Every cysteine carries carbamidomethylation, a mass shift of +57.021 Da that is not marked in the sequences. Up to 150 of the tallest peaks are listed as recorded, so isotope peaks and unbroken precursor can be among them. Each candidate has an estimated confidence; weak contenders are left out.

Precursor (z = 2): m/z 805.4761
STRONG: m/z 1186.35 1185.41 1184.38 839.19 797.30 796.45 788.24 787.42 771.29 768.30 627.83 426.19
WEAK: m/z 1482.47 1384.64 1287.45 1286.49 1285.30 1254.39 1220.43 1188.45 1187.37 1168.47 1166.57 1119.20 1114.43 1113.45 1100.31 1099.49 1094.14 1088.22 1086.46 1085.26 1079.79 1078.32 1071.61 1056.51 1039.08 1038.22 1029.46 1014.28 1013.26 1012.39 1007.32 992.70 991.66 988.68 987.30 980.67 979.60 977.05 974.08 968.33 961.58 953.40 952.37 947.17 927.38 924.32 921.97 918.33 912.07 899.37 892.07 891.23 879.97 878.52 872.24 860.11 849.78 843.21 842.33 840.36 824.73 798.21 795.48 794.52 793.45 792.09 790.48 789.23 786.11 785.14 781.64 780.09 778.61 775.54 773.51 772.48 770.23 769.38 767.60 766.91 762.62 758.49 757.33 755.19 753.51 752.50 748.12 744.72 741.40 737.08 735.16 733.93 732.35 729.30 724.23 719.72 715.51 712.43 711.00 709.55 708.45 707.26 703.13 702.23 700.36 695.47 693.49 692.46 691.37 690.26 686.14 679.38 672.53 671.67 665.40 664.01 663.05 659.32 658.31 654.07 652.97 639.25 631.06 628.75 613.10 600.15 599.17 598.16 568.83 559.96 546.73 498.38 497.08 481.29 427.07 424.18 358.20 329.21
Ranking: {"KPVVSFIAGLTAPPGR": "99%"}
Modifications: none
Theoretical neutral mass: 1608.9352 Da
Error: +1.5 ppm
Explained intensity: 34%
Protein's organism: Ceratopteris richardii
Measured neutral mass: 1608.938 Da
Annotated peaks:
- 424.18: b4
- 426.19: y4
- 427.07: y4 13C
- 497.08: y5
- 598.16: y6
- 658.31: b6
- 711.00: y7
- 741.40: y15(2+)
- 768.30: y8
- 769.38: y8 13C
- 771.29: b7
- 772.48: b7 13C
- 796.45: precursor-H2O(2+)
- 839.19: y9
- 840.36: y9 13C
- 842.33: b8
- 843.21: b8 13C
- 899.37: b9
- 952.37: y10
- 1012.39: b10
- 1099.49: y11
- 1100.31: y11 13C
- 1113.45: b11
- 1114.43: b11 13C
- 1166.57: b12-H2O
- 1168.47: y12-H2O
- 1184.38: b12
- 1185.41: b12 13C
- 1186.35: y12
- 1187.37: y12 13C
- 1384.64: y14

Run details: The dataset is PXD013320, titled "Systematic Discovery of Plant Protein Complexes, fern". The biological material was derived from Ceratopteris richardii. Sample details: run type: fraction series; material: frond extract; extract: native extract, size exclusion chromatography. enzyme=trypsin. What were the spectra measured on? Orbitrap Fusion. The fragment scans are low resolution (about ±0.5 m/z).